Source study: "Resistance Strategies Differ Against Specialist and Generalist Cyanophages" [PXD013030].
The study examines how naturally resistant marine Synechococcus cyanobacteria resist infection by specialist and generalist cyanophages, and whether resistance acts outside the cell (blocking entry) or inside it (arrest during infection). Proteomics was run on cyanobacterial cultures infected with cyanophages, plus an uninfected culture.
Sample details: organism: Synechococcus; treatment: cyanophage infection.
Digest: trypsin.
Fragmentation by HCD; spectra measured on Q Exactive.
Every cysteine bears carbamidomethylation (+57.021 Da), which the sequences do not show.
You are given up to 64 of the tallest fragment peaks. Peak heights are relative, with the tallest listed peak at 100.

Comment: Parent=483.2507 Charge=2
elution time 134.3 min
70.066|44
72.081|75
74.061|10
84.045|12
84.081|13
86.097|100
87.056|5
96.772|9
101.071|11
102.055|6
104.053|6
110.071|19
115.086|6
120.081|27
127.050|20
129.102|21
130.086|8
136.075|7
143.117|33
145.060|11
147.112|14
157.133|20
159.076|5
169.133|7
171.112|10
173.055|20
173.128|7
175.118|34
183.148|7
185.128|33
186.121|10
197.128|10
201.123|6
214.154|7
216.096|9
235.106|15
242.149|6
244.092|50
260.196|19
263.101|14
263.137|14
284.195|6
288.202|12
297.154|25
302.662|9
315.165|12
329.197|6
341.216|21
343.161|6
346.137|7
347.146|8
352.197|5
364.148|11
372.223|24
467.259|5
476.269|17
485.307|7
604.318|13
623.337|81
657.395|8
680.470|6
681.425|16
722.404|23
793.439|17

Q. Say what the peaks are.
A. immonium V 72.081; immonium E-H2O 84.045; immonium K-NH3 84.081; immonium L/I 86.097; immonium E 102.055; immonium F 120.081; y1-H2O 129.102; y1-NH3 130.086; int. AV-CO 143.117; a2 145.060; y1 147.112; int. AV 171.112; b2 173.055; a3 216.096; int. FS 235.106; b3 244.092; y2 260.196; a4 315.165; b4 343.161; int. FSE-H2O 346.137; int. FSE 364.148; y4 476.269; y5 623.337; y6 722.404; y7 793.439

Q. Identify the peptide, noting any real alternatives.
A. GDAVFSELK 0.99